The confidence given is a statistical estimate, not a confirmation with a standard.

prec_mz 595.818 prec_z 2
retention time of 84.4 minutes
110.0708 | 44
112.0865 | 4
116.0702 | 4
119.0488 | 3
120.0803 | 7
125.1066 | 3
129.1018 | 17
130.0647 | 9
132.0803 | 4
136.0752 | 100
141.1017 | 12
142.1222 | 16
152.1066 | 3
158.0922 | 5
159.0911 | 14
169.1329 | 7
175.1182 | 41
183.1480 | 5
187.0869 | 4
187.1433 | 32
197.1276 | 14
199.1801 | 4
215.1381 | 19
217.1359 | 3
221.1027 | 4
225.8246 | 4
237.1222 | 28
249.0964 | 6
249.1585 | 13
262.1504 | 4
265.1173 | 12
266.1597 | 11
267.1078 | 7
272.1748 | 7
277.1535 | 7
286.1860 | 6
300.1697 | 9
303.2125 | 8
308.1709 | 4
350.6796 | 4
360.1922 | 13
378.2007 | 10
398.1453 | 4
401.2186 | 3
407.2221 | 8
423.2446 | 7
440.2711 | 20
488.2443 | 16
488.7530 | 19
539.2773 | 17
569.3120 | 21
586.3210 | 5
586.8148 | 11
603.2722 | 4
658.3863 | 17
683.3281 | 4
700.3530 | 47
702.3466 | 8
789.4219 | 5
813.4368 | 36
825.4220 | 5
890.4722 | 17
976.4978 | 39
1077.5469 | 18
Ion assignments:
136.0752  imm(Y)
700.3530  y5+
110.0708  imm(H)
175.1182  y1+
976.4978  y7+
813.4368  y6+
187.1433  a2+
237.1222  TY-CO internal
569.3120  y4+
440.2711  y3+
488.7530  y7++
215.1381  b2+
1077.5469  y8+
539.2773  y8++
197.1276  b2-H2O+
360.1922  b3-H2O+
249.1585  YL-CO internal
265.1173  TY internal
586.8148  parent-H2O++
266.1597  HK internal
378.2007  b3+
303.2125  y2+
407.2221  y6++
267.1078  EH internal
277.1535  YL internal
423.2446  y3-NH3+
286.1860  y2-NH3+
249.0964  EH-H2O internal
158.0922  y1-NH3+
112.0865  imm(R-NH3)
683.3281  y5-NH3+
398.1453  MEH internal
350.6796  y5++
Candidate: ITYLMEHKR - 0.99
Molecular formula: C53H87N15O14S
Theoretical neutral mass: 1189.6278 Da
Share of listed intensity explained: 74%
Backbone bonds with an ion: 8 of 8
Measured neutral mass: 1189.621 Da
Residues whose order the peaks leave open: none

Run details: Sample from Homo sapiens. Sample conditions: strain: Expi293F; material: purified recombinant PBAF complex bound to acetylated nucleosome; treatment: DSS cross-linking with ADP-BeF3. Protease used: trypsin. Spectra were acquired by HCD fragmentation; the instrument was Q Exactive.